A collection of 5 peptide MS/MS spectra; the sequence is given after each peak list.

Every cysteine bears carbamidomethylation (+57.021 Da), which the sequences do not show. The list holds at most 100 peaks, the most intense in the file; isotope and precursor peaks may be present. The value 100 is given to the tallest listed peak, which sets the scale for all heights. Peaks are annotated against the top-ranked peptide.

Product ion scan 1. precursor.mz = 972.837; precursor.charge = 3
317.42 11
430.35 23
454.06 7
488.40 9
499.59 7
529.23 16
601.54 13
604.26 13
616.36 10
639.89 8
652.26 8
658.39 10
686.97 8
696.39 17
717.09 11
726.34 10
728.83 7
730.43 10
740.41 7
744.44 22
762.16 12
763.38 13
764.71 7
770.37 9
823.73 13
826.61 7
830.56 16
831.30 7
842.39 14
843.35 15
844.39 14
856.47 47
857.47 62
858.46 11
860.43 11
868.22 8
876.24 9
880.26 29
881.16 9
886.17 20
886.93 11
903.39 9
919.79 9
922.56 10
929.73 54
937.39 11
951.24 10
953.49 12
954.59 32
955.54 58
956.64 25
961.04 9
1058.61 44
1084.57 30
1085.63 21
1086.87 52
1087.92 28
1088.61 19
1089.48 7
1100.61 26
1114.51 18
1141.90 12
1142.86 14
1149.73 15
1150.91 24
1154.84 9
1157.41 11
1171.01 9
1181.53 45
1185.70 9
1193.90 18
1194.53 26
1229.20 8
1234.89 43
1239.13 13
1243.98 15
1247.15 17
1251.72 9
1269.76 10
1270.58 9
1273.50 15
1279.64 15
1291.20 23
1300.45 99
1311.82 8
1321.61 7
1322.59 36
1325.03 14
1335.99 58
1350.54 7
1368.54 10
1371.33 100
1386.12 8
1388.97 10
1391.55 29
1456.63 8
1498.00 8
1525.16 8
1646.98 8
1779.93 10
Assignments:
y4 430.35
y5 529.23
y6 616.36
b13^2+ 639.89
b14^2+ 696.39
y7 744.44
y15^2+ 763.38
y8 857.47
y8 M+1 858.46
b19^2+ 929.73
b10-NH3 or y9-H2O 953.49
y9-NH3 954.59
y10 1058.61
b22^2+ 1086.87
y21^2+ 1100.61
b12 1181.53
y23^2+ 1193.90
b24^2+ 1194.53
y25^2+ 1279.64
b26^2+ 1300.45
b27^2+ 1335.99
b14 1391.55
Interpretation: (ac)-AASSGDDAPRPNPLPSALVSNLQSVLAAR
Confidence in the match: secure, 99%
Runners-up: none

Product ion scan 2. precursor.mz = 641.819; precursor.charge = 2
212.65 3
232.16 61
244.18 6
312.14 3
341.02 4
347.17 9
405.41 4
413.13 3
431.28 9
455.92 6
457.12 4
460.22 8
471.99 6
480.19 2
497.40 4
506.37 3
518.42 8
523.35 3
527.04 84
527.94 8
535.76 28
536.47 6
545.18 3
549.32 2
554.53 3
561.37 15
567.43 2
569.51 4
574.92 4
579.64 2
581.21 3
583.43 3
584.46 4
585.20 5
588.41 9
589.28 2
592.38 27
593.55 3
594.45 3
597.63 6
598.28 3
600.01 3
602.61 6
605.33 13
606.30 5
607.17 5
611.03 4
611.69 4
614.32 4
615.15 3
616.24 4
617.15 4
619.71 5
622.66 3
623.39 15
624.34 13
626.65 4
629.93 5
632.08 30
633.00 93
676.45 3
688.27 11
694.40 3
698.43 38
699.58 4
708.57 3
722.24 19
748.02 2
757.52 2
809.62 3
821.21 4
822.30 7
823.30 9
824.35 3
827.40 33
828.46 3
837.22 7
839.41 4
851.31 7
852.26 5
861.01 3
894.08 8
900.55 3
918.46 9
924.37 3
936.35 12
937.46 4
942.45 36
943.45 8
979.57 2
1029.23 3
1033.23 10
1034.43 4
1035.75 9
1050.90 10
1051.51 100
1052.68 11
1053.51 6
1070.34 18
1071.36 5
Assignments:
y2 232.16
y3 347.17
y4 460.22
y9^2+ 535.76
y5 561.37
b5 585.20
y10^2+ 592.38
p-H2O^2+ 633.00
y6 698.43
y6 M+1 699.58
b6 722.24
b7 823.30
b7 M+1 824.35
y7 827.40
y7 M+1 828.46
b8-H2O 918.46
b8 936.35
b8 M+1 937.46
y8 942.45
y8 M+1 943.45
b9 1051.51
b9 M+1 1052.68
y9 1070.34
y9 M+1 1071.36
Interpretation: VLQDEHTIDGR
Confidence in the match: secure, 99%
Runners-up: none

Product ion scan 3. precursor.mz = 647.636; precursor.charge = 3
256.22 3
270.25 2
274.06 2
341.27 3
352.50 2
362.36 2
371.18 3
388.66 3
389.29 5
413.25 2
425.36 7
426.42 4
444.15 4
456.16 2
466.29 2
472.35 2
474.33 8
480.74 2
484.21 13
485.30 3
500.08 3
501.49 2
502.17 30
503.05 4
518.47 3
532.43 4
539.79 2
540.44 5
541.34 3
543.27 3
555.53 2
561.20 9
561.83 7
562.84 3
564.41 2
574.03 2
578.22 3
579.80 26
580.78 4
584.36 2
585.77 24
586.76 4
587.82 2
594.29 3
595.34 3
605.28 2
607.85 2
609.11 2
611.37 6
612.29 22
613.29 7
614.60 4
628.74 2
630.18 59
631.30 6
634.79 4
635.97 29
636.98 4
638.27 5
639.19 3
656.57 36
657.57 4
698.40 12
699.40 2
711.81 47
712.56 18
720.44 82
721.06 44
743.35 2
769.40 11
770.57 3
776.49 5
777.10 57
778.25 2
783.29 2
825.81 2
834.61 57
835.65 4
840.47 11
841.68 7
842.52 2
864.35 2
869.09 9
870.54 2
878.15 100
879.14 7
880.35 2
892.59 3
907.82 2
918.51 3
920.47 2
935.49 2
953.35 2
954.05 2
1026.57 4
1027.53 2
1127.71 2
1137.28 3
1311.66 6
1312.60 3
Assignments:
b3 274.06
b4-H2O 371.18
b4 389.29
y3 425.36
b5-H2O 484.21
b5 502.17
b5 M+1 503.05
y4 540.44
y17-H2O^3+ 579.80
y17^3+ 585.77
y5-NH3 594.29
y5 611.37
b6-H2O 612.29
b6 630.18
b6 M+1 631.30
y13^2+ 656.57
y6 698.40
y6 M+1 699.40
y14^2+ 720.44
y7 769.40
y7 M+1 770.57
y15^2+ 777.10
y16^2+ 834.61
y8 840.47
y17-H2O^2+ 869.09
y17^2+ 878.15
y10 1026.57
y10 M+1 1027.53
y13 1311.66
Interpretation: DASDLQPSTGEAASADIHR
Confidence in the match: secure, 99%
Runners-up: none

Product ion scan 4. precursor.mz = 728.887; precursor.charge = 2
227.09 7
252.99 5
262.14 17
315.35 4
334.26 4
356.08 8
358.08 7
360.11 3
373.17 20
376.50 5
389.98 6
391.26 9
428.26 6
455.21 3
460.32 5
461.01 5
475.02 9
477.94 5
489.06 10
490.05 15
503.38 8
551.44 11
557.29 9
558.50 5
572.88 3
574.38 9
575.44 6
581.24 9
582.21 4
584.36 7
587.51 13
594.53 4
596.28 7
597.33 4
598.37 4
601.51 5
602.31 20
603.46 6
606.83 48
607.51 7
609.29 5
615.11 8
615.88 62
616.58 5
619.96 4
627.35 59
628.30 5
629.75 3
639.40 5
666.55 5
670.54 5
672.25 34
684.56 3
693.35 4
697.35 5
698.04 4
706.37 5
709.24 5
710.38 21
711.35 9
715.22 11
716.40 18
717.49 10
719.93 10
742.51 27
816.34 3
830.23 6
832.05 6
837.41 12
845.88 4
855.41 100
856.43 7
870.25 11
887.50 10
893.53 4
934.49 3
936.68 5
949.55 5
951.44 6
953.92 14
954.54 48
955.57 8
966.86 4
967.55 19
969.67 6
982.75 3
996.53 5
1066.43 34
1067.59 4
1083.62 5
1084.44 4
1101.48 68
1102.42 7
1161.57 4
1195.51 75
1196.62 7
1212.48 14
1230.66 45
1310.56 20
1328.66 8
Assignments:
b2 227.09
y2 262.14
b3 356.08
y3-H2O 373.17
y3 391.26
y4 490.05
b4 503.38
y9^2+ 551.44
a5 574.38
b5-H2O 584.36
b5 602.31
b5 M+1 603.46
y10-H2O^2+ 606.83
y5-H2O 609.29
y10^2+ 615.88
y5 627.35
y5 M+1 628.30
y11^2+ 672.25
b6-H2O 697.35
b6 715.22
p-H2O^2+ 719.93
y6 742.51
y7-H2O 837.41
y7 855.41
y7 M+1 856.43
b8-H2O 949.55
y8 954.54
y8 M+1 955.57
b8 967.55
b9 1066.43
b9 M+1 1067.59
y9-H2O 1083.62
y9 1101.48
y9 M+1 1102.42
b10 1195.51
b10 M+1 1196.62
y10-H2O 1212.48
y10 1230.66
b11 1310.56
Interpretation: LLEFVLDHVEDK
Confidence in the match: secure, 99%
Runners-up: none

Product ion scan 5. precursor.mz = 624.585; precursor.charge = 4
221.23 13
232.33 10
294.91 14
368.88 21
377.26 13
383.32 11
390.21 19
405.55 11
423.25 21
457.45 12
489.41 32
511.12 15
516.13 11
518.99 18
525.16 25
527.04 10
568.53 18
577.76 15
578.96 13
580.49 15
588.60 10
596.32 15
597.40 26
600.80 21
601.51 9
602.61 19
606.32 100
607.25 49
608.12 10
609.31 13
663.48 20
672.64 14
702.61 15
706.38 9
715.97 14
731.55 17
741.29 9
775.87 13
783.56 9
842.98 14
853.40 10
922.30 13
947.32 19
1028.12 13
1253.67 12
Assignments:
y2 232.33
y4 390.21
b4 457.45
y5 489.41
b12^2+ 577.76
y6 602.61
b13 1253.67
Interpretation: LTLEPAAGGEQSVIEADIVLVSAGR
Confidence in the match: probable, 90%
Runners-up: none

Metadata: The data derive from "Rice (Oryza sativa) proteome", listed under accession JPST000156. Derived from Oryza sativa. Enzyme used for proteolysis: trypsin. Instrument used: LTQ Orbitrap. Low-resolution MS/MS; allow 0.5 m/z on fragment masses.